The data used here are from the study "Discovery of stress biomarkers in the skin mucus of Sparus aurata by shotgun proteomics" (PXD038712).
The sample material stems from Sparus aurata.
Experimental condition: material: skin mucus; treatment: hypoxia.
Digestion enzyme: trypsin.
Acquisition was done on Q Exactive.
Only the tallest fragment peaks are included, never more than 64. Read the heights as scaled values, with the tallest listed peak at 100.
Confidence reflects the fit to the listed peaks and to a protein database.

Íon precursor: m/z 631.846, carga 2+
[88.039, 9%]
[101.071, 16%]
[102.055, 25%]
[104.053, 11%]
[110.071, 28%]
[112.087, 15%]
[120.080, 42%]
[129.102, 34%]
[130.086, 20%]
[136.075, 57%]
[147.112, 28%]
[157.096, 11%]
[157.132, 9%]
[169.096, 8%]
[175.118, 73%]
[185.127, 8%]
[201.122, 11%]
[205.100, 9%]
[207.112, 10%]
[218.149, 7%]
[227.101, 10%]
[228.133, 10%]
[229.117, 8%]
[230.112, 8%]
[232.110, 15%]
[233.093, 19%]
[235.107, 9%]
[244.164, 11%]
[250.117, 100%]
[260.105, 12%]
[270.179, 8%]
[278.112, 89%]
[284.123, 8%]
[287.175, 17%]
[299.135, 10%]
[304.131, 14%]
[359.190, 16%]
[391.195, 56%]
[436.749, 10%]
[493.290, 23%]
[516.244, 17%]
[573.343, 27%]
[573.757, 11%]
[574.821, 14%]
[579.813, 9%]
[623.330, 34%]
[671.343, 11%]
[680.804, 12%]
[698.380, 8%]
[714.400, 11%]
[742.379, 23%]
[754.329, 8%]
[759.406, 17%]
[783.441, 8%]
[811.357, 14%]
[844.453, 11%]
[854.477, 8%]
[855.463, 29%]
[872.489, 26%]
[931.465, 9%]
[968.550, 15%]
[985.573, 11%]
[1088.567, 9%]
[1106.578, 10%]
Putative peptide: NYILADELRR (confidence 99%)
Chemical formula: C55H91N17O17; Matched intensity: 57%; Cleavages seen: 6 of 9; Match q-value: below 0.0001; From protein: Actinin, alpha 1 (ACTN1, A0A671YBY3)
Assigned peaks: 88.039 is D immonium, 102.055 is E immonium, 112.087 is R-NH3 immonium, 136.075 is Y immonium, 157.132 is int(LA-CO), 175.118 is y1, 185.127 is int(LA), 250.117 is a2, 260.105 is b2-H2O, 278.112 is b2, 391.195 is b3, 436.749 is y7 2+, 493.290 is y8 2+, 573.343 is y4, 574.821 is y9 2+, 623.330 is p-NH3 2+, 671.343 is y5-NH3, 742.379 is y6-NH3, 759.406 is y6, 854.477 is y7-H2O, 855.463 is y7-NH3, 872.489 is y7, 968.550 is y8-NH3, 985.573 is y8, 1088.567 is b9